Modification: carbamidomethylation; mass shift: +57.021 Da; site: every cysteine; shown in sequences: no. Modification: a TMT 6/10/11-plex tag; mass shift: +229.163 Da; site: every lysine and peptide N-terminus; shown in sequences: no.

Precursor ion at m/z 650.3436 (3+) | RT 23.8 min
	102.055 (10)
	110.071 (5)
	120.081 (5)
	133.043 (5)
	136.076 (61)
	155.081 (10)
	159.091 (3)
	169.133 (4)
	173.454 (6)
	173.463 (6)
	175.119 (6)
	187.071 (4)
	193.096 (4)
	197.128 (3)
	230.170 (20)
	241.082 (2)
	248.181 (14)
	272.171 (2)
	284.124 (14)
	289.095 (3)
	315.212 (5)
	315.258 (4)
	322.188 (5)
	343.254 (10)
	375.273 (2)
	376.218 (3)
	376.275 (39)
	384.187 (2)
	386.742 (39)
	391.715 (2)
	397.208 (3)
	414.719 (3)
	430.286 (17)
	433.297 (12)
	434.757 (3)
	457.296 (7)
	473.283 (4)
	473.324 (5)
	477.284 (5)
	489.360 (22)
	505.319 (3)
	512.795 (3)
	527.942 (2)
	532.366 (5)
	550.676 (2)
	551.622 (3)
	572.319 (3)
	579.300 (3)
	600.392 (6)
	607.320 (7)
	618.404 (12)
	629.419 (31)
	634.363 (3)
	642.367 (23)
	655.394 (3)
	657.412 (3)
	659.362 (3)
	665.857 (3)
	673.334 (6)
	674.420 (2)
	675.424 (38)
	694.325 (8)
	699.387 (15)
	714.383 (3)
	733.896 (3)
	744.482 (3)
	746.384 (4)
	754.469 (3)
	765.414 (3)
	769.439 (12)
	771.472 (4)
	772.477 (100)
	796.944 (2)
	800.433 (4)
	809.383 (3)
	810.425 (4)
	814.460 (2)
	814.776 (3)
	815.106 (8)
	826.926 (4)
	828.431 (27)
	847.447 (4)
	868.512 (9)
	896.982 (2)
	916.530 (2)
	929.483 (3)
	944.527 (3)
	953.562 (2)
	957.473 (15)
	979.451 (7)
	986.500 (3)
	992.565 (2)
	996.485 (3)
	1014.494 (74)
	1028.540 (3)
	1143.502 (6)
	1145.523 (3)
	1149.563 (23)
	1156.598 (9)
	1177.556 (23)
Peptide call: ISPDGEEGYPGELK
How sure: high, 99%
Mods: only the fixed ones | Elemental formula: C81[13C]8H139N17[15N]2O29 | Calculated mass: 1948.0195 Da | Precursor error: -5.4 ppm | Intensity explained: 66% | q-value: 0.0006 | Protein match: Galactose mutarotase (GALM, Q96C23) | Taxon: Homo sapiens | Residues the ladder does not order: P3-D4
Fragment matches: {"imm(E)": 102.055, "imm(Y)": 136.076, "int(PG)": 155.081, "int(GE)": 187.071, "tag ion": 230.170, "int(PGE)": 284.124, "a1": 315.258, "b1": 343.254, "y1": 376.275, "y5²⁺": 386.742, "int(PGEL)": 397.208, "b2": 430.286, "y2": 489.360, "y3-H2O": 600.392, "y3": 618.404, "b4": 642.367, "y4-H2O": 657.412, "y4": 675.424, "b5": 699.387, "y5-H2O": 754.469, "y5": 772.477, "a6": 800.433, "b6-H2O": 810.425, "b6": 828.431, "a7": 929.483, "b7": 957.473, "a8": 986.500, "y7": 992.565, "b8-H2O": 996.485, "b8": 1014.494, "a9": 1149.563, "b9": 1177.556}
Probable second peptide in the scan: FDSDVGEFR/2 at m/z 650.82, with y1 175.119, y2 322.188, b3 579.300, y5 607.320, b4 694.325, y7 809.383, b7 979.451

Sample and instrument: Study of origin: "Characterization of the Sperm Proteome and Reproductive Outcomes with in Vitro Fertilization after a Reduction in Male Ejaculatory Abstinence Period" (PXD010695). The sample material stems from Homo sapiens. Sample conditions: material: sperm from semen; clinical group: normal. enzyme=trypsin. MS/MS on Orbitrap Fusion, fragmentation by HCD.